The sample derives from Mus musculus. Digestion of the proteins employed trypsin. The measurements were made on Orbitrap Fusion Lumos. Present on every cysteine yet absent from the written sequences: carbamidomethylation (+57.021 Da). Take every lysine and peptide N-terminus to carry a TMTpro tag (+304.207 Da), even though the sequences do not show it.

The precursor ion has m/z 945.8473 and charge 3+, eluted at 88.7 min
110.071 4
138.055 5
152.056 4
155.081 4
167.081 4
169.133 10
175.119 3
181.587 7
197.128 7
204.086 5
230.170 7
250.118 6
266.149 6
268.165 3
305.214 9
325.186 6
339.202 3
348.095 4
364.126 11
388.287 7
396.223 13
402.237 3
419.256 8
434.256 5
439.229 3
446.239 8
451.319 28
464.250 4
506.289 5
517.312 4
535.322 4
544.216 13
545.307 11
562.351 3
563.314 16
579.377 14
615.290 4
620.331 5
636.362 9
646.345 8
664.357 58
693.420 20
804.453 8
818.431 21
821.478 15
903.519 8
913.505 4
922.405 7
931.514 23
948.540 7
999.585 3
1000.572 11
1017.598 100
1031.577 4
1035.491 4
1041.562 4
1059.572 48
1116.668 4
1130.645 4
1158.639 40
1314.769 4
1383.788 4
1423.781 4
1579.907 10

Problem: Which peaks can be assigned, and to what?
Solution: 1017.598 is y6, 664.357 is b4, 1059.572 is b8, 1158.639 is b9, 451.319 is y1, 931.514 is b7, 818.431 is b6, 693.420 is y3, 563.314 is b3, 821.478 is y4, 579.377 is y2, 396.223 is PGLQ internal, 364.126 is PVS(ph) internal, 1000.572 is y6-NH3, 169.133 is VP-CO internal, 1579.907 is y12-H3PO4, 305.214 is intact tag, 636.362 is a4, 419.256 is b1, 646.345 is b4-H2O, 903.519 is y5-NH3, 804.453 is y4-NH3, 197.128 is VP internal, 325.186 is QVP internal, 506.289 is b2, 155.081 is PG internal, 1031.577 is a8, 1383.788 is y10-H3PO4, 1314.769 is y9, 1116.668 is y7, 913.505 is b7-H2O, 1423.781 is b12-H3PO4, 1130.645 is a9, 1041.562 is b8-H2O, 439.229 is PVQN internal, 562.351 is y2-NH3, 268.165 is PGL internal

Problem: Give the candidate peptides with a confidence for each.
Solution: NSGTPGLQVPVS(ph)PTVPVQNQK (prob. 98%)

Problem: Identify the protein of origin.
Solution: Histone-lysine N-methyltransferase 2A (Kmt2a, P55200), residues 3021 to 3041.